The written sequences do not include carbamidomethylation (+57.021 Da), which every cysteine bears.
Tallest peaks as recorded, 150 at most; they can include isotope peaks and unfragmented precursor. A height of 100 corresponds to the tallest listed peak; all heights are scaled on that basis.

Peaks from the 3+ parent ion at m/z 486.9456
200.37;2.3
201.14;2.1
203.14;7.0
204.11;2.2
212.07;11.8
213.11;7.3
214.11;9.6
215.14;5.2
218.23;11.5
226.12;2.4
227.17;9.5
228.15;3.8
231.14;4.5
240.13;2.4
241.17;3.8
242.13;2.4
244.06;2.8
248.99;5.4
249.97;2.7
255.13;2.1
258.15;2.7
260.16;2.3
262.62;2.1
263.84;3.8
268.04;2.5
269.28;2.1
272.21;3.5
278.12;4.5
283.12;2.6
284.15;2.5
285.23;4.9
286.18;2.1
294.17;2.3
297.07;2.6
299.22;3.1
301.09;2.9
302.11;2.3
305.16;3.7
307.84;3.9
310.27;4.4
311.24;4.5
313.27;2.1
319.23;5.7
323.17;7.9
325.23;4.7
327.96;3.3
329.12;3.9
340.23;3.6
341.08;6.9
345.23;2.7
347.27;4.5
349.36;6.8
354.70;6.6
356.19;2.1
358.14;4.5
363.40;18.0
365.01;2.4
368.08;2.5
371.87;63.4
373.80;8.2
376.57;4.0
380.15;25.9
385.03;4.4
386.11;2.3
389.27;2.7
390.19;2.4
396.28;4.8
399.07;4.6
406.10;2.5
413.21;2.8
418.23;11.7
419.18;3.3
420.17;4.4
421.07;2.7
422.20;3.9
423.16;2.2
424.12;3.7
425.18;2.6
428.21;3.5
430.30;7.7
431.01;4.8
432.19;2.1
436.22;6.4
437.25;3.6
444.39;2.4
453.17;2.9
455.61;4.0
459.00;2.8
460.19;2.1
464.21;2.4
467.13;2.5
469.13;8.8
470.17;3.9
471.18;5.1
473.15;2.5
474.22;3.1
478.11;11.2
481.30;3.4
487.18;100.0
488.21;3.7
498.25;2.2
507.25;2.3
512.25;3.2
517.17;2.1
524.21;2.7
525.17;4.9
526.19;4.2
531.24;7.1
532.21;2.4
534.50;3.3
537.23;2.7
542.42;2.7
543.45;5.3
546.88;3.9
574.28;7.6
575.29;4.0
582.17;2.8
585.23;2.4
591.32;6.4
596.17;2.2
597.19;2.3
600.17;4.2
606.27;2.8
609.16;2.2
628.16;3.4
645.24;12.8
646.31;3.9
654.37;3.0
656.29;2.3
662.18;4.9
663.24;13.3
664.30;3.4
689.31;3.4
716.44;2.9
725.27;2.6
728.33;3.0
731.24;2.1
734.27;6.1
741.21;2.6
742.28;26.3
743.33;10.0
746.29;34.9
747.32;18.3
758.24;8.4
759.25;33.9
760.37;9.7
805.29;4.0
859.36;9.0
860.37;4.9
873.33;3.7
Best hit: KRQLQAAGGISAMK
Match probability: 99%
Modifications: none
Calculated monoisotopic mass: 1457.8137 Da
Precursor error: +0.9 ppm
Share of listed intensity explained: 10%
Backbone bonds with an ion: 6 of 13
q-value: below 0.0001
From protein: Cell division protein FtsZ (ftsZ, P17865)
Position in protein: 142-155
Organism: Bacillus subtilis
Measured neutral mass: 1457.815 Da
Labelled peaks:
278.12 y2
349.36 y3
363.40 b6^2+
418.23 y4-H2O or b8-H2O^2+
436.22 y4
531.24 y5-H2O
532.21 y5-H2O isotope
591.32 b12^2+
654.37 b5
663.24 y7
664.30 y7 isotope
734.27 y8

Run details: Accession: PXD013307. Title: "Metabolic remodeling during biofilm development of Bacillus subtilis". The sample derives from Bacillus subtilis subsp. subtilis NCIB 3610 = ATCC 6051 = DSM 10. Sample details: strain: NCIB 3610; material: pellicle biofilm cells; time: 28 h. Peptides were generated by digestion with trypsin. Fragmentation mode: HCD. Low-resolution MS/MS; allow 0.5 m/z on fragment masses.